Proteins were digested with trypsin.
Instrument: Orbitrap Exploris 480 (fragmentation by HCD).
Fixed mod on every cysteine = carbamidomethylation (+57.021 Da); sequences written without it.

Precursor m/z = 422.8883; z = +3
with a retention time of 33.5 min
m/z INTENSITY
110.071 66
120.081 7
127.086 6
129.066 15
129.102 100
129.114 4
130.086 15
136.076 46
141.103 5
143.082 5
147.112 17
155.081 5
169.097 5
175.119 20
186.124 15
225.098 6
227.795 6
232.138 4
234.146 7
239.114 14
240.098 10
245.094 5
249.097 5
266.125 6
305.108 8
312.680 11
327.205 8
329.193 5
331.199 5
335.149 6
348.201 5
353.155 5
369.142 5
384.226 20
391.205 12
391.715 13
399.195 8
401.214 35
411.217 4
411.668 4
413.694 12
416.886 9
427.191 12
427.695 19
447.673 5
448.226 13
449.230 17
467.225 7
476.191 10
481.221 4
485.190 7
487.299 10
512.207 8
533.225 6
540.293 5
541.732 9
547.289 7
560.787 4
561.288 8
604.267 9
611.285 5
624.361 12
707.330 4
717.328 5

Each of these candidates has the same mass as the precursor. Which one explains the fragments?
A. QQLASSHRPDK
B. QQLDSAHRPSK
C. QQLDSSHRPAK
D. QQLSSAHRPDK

Choose B, QQLDSAHRPSK. How many b and y ions match? 3 for A, 10 for B, 5 for C and 3 for D.

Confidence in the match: 99%
Labelled peaks: immonium H = 110.071 | y1-H2O = 129.102 | immonium R = 129.114 | y1-NH3 = 130.086 | y1 = 147.112 | y2 = 234.146 | b2-H2O = 239.114 | b2-NH3 = 240.098 | y5²⁺ = 312.680 | y3 = 331.199 | y6²⁺ = 348.201 | y7²⁺ = 391.715 | prec-H2O³⁺ = 416.886 | y8²⁺ = 449.230 | b4-H2O = 467.225 | y4 = 487.299 | b10²⁺ = 560.787 | y10-NH3²⁺ = 561.288 | y5 = 624.361